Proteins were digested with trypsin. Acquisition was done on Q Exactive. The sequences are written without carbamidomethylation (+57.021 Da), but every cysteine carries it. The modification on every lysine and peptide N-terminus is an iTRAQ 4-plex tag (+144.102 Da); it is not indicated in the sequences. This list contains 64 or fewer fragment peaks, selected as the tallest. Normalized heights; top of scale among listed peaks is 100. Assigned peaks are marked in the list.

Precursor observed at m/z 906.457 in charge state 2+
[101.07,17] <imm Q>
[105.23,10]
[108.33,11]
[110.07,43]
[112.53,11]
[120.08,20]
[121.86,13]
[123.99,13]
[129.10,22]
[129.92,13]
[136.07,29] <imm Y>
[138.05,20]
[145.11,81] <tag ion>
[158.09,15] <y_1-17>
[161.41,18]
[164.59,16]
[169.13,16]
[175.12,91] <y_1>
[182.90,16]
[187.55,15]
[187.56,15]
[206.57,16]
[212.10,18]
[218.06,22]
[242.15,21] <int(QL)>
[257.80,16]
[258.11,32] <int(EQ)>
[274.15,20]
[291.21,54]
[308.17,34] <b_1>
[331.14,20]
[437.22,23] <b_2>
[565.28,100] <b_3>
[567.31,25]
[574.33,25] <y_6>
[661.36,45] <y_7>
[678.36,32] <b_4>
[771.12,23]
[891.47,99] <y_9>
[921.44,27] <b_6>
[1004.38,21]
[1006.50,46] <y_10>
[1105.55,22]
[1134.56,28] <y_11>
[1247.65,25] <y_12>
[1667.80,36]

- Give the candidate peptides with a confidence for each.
  YEQLQDMVSGLAASR
Certainty: firm, 99%